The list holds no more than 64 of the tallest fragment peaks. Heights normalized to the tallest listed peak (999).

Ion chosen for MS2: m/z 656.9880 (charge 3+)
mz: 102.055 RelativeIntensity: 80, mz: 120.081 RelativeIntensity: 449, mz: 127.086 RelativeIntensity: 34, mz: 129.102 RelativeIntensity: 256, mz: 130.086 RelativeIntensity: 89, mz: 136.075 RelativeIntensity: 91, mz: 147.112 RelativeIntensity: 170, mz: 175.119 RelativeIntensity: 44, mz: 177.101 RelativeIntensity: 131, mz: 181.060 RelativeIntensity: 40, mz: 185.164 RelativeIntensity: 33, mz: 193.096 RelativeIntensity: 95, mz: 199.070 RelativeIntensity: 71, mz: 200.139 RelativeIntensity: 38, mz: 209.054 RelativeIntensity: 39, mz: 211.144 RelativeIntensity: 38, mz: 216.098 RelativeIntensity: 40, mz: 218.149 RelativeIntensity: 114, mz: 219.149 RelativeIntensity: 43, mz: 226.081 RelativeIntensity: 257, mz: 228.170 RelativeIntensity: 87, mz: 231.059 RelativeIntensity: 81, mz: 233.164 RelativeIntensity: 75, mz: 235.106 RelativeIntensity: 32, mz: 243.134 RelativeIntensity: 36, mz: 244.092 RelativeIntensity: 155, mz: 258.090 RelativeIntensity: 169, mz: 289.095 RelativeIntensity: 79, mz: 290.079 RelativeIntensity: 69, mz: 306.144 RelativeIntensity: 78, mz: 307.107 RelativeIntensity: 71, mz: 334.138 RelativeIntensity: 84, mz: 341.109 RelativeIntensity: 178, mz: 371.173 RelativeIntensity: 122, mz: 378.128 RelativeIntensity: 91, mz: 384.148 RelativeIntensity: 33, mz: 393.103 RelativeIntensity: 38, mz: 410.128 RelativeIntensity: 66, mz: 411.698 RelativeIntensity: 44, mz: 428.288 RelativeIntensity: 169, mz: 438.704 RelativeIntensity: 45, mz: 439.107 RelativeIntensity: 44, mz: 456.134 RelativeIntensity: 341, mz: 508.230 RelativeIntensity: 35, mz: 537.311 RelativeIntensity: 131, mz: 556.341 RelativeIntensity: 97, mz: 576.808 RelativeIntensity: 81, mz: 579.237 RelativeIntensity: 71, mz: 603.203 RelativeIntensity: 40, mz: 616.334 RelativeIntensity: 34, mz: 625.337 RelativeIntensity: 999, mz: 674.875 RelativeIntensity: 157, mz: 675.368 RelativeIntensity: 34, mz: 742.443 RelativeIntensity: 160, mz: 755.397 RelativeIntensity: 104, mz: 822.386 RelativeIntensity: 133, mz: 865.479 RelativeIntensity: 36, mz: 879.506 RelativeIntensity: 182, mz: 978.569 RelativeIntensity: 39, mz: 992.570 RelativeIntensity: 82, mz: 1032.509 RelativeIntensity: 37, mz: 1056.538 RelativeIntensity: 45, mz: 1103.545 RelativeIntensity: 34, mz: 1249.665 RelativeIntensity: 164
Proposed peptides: {"ENDDFVPC(+57.02)LHSVGAPLAK": 0.99}
Source protein: Phosphoenolpyruvate carboxykinase [GTP], mitochondrial (pck2, Q869Z4)
Residues: 209-226
Observed mass: 1967.942 Da
Order taken from the database: E1-N2, D3-F5, C8-L9, S11-V12, G13-A14, P15-L16
Fragment matches: 625.337 is y12²⁺, 120.081 is Imm-F, 456.134 is b4-H2O, 226.081 is b2-H2O, 129.102 is y1-H2O, 879.506 is y9, 341.109 is b3-H2O, 147.112 is y1, 428.288 is y4, 258.090 is internal PC(+57.02), 1249.665 is y12, 742.443 is y8, 674.875 is y13²⁺, 244.092 is b2, 371.173 is internal PC(+57.02)L, 218.149 is y2, 556.341 is y6, 378.128 is internal DDF, 130.086 is y1-NH3, 231.059 is internal DD, 576.808 is y11²⁺, 102.055 is a1, 216.098 is a2, 603.203 is b5-H2O, 200.139 is y2-H2O, 211.144 is internal PL, 508.230 is internal PC(+57.02)LH, 616.334 is y12-H2O²⁺

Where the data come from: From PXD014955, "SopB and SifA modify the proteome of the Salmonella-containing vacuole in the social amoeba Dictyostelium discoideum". Organisms in this study: Dictyostelium discoideum and Salmonella enterica subsp. enterica serovar Typhimurium str. 14028S. enzyme=trypsin. Tandem mass spectra were obtained on Q Exactive by means of HCD fragmentation.